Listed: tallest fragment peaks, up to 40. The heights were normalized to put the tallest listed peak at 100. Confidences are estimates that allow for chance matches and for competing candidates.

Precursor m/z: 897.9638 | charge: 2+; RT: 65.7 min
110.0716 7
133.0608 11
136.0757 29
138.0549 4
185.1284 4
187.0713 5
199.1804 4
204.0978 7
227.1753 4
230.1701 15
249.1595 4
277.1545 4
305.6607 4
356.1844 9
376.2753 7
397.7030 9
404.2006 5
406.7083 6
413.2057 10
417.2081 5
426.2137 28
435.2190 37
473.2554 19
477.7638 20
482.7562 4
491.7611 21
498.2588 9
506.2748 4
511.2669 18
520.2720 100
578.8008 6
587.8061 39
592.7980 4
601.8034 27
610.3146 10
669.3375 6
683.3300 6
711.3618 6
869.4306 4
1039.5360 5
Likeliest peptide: [+229.1629]-AGDHTTGLGYYLLAN
P(correct): 99%
Formula: C78[13C]4H124N19[15N]O25
Calculated monoisotopic mass: 1793.9151 Da
Share of listed intensity explained: 73%
Source protein: MAM domain-containing protein 2 (MAMDC2, Q7Z304)
Precursor neutral mass: 1793.913 Da
Cleavage: one end was not made by the enzyme
Order taken from the database: A1-D3, T6-G7
Fragment ions:
110.0716 7 H immonium
133.0608 11 y1
136.0757 29 Y immonium
138.0549 4 ?
185.1284 4 int LA
187.0713 5 y2-NH3
199.1804 4 int LL-CO
204.0978 7 y2
227.1753 4 int LL
230.1701 15 intact tag
249.1595 4 int YL-CO
277.1545 4 int YL
305.6607 4 ?
356.1844 9 ?
376.2753 7 ?
397.7030 9 ?
404.2006 5 ?
406.7083 6 ?
413.2057 10 ?
417.2081 5 ?
426.2137 28 b7-H2O^2
435.2190 37 b7^2
473.2554 19 b3
477.7638 20 ?
482.7562 4 b8-H2O^2
491.7611 21 b8^2
498.2588 9 ?
506.2748 4 ?
511.2669 18 b9-H2O^2
520.2720 100 b9^2
578.8008 6 ?
587.8061 39 ?
592.7980 4 b10-H2O^2
601.8034 27 b10^2
610.3146 10 b4
669.3375 6 ?
683.3300 6 b11^2
711.3618 6 b5
869.4306 4 b7
1039.5360 5 b9

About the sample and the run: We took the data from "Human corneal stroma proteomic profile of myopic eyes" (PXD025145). The sample material stems from Homo sapiens. Recorded for this sample: run type: fraction series; material: corneal stroma tissue (surgical lenticule); clinical group: myopia; tmt channels: low myopia (3 pools) and high myopia (3 pools); fraction: fraction 8. The proteins underwent trypsin digestion. The measurements used Q Exactive as the mass spectrometer and HCD for fragmentation.